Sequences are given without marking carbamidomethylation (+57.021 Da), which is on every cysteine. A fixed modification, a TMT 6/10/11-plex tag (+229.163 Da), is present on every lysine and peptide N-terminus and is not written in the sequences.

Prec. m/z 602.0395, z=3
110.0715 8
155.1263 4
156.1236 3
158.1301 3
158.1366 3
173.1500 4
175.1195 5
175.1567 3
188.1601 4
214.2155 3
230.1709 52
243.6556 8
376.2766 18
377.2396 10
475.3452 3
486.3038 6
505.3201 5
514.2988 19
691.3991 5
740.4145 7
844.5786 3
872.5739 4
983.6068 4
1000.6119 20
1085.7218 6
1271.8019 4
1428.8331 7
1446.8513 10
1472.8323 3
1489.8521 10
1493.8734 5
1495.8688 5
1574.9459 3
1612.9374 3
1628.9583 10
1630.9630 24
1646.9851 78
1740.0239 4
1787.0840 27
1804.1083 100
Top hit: RKEQLWEK
Estimated confidence: 90%
Modifications: only the fixed ones
Formula: C74[13C]12H141N18[15N]3O20
Theoretical neutral mass: 1803.0975 Da
Explained intensity: 39%
Bonds covered: 4 of 7
From protein: Ribosome biogenesis protein NOP53 (NOP53, Q9NZM5)
Residues: 147-154
Order taken from the database: R1-E3, Q4-L5
Assigned peaks: 230.1709 = intact tag, 376.2766 = y_1, 505.3201 = y_2, 691.3991 = y_3, 844.5786 = a_3, 872.5739 = b_3, 983.6068 = b_4-NH3, 1428.8331 = b_7, 1804.1083 = precursor

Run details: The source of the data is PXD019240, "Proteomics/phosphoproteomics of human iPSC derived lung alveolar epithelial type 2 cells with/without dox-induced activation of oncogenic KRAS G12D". Species: Homo sapiens. Tryptic digestion, TMT 10-plex labelling of eight samples, pooling, basic reversed-phase HPLC into 12 fractions; each fraction analysed directly for proteome and after phosphopeptide enrichment; HCD on Q Exactive HF-X; MaxQuant/Andromeda peak lists. The sample: strain: iPSC line with NKX2-1 GFP and SFTPC tdTomato reporters; material: iPSC-derived alveolar epithelial type 2 cells; genotype: doxycycline-inducible KRAS G12D in AAVS1; extract: whole proteome; tmt mix: doxycycline vs vehicle. Proteolysis was carried out with trypsin. Measured on Q Exactive HF-X. These are deconvoluted peaks, so an ion of higher charge, the precursor included, can appear at its 1+ m/z.